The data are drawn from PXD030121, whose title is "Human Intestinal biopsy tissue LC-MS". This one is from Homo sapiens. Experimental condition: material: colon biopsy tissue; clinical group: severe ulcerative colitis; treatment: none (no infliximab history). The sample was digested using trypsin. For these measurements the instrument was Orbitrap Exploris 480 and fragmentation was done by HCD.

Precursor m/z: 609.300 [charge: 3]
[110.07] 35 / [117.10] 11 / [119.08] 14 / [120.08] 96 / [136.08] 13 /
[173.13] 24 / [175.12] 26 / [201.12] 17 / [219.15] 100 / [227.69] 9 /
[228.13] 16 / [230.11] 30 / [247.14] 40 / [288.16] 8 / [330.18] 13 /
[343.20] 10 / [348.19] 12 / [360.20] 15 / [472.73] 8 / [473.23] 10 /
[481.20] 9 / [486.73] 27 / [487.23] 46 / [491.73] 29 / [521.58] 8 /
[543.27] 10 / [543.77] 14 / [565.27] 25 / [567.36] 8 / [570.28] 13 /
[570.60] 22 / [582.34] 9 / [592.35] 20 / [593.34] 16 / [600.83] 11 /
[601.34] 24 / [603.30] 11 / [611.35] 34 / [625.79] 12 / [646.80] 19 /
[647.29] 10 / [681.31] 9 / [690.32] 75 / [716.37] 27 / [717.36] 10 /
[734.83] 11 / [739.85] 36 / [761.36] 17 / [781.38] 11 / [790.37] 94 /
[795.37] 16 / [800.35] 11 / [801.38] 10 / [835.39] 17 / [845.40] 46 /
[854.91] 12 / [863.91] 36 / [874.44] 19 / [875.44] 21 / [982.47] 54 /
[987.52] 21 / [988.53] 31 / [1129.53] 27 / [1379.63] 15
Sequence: VFTVSYFHEDLQGQR
Confidence: high
PTMs: none | Intensity explained: 61% | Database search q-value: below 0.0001 | Protein: NFAT activation molecule 1 (NFAM1, Q8NET5) | Protein's organism: Homo sapiens | Measured neutral mass: 1824.878 Da | Order not shown by the fragments: L11-Q12, G13-Q14
Peaks accounted for:
[110.07] 35 [imm(H)] / [117.10] 11 [?] / [119.08] 14 [?] / [120.08] 96 [imm(F)] / [136.08] 13 [imm(Y)] /
[173.13] 24 [int(TV-CO)] / [175.12] 26 [y1+] / [201.12] 17 [int(TV)] / [219.15] 100 [a2+] / [227.69] 9 [?] /
[228.13] 16 [?] / [230.11] 30 [?] / [247.14] 40 [b2+] / [288.16] 8 [?] / [330.18] 13 [b3-H2O+] /
[343.20] 10 [?] / [348.19] 12 [b3+] / [360.20] 15 [y3+] / [472.73] 8 [?] / [473.23] 10 [?] /
[481.20] 9 [?] / [486.73] 27 [?] / [487.23] 46 [?] / [491.73] 29 [y8++] / [521.58] 8 [?] /
[543.27] 10 [?] / [543.77] 14 [?] / [565.27] 25 [y9++] / [567.36] 8 [?] / [570.28] 13 [?] /
[570.60] 22 [?] / [582.34] 9 [?] / [592.35] 20 [?] / [593.34] 16 [?] / [600.83] 11 [?] /
[601.34] 24 [y5+] / [603.30] 11 [parent-H2O+++] / [611.35] 34 [?] / [625.79] 12 [?] / [646.80] 19 [y10++] /
[647.29] 10 [?] / [681.31] 9 [y11-H2O++] / [690.32] 75 [y11++] / [716.37] 27 [y6+] / [717.36] 10 [?] /
[734.83] 11 [?] / [739.85] 36 [y12++] / [761.36] 17 [?] / [781.38] 11 [?] / [790.37] 94 [y13++] /
[795.37] 16 [?] / [800.35] 11 [?] / [801.38] 10 [?] / [835.39] 17 [?] / [845.40] 46 [y7+] /
[854.91] 12 [y14-H2O++] / [863.91] 36 [y14++] / [874.44] 19 [?] / [875.44] 21 [?] / [982.47] 54 [y8+] /
[987.52] 21 [?] / [988.53] 31 [?] / [1129.53] 27 [y9+] / [1379.63] 15 [y11+]